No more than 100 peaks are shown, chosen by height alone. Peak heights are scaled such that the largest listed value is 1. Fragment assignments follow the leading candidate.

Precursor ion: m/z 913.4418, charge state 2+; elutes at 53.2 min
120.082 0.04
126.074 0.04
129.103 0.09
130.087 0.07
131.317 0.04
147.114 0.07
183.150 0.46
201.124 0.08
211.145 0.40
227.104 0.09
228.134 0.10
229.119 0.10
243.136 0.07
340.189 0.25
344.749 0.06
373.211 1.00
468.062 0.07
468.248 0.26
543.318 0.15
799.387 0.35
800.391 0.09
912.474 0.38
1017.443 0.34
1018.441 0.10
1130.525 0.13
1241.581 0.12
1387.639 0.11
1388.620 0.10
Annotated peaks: 129.103 (y1-H2O); 130.087 (y1-NH3); 147.114 (y1); 183.150 (PL-CO internal); 201.124 (a2); 211.145 (PL internal); 227.104 (EP internal); 229.119 (b2); 243.136 (LE internal); 340.189 (EPL internal); 373.211 (y3); 468.248 (PLEQ internal); 543.318 (y5); 799.387 (y14++); 1017.443 (y9); 1018.441 (y9 isotope); 1130.525 (y10); 1387.639 (y12)
Call: VEPLEQLDDEDGLPEK
Confidence: 0.90
Not ruled out: -
Modifications: none | Molecular formula: C78H124N18O32 | Error: +3.4 ppm | Intensity explained: 80% | From protein: Splicing factor, proline- and glutamine-rich (SFPQ, P23246) | Location: 447-462 | Protein's organism: Homo sapiens | Observed mass: 1824.869 Da | Order taken from the database: V1-E2, P3-L4, E5-Q6, D8-D11, G12-L13, P14-E15

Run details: Organism of origin: Homo sapiens. Tandem mass spectra were obtained by HCD.